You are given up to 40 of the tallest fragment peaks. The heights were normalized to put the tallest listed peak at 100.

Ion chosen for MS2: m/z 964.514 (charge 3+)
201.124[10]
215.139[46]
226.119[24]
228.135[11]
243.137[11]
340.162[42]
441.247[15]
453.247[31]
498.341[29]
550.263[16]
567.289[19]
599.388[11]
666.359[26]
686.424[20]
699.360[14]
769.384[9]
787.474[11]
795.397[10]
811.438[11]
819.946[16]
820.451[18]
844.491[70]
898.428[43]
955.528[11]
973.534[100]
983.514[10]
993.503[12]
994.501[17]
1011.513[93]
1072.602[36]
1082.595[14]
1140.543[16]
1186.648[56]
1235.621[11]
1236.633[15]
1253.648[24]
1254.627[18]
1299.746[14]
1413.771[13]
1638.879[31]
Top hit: EIPTNKQEAEIPGANLNVEGTSTPLLR
Est. probability: 0.99
PTMs: none
Matched intensity: 82%
Taxon: Homo sapiens
Precursor neutral mass: 2890.520 Da
Residues the ladder does not order: E1-I2, P3-Q7, E8-A9, P12-A14, P24-R27
What each peak is: a2 (215.139), internal PGA (226.119), internal NL (228.135), b2 (243.137), internal PGAN (340.162), internal PTNK (441.247), internal PGANL (453.247), y4 (498.341), internal PGANLN (567.289), y5 (599.388), y6 (686.424), y7 (787.474), b7 (811.438), y16(2+) (819.946), y16(2+) 13C (820.451), y8 (844.491), y9-18 (955.528), y9 (973.534), a9 (983.514), b9-18 (993.503), b9 (1011.513), y10 (1072.602), b10 (1140.543), y11 (1186.648), b11-18 (1235.621), b11-18 13C (1236.633), b11 (1253.648), y12 (1299.746), y13 (1413.771), y16 (1638.879)

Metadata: Species of origin: Homo sapiens. Sample details: material: cell line; strain: CAOV3. enzyme=trypsin. Fragmentation method: HCD.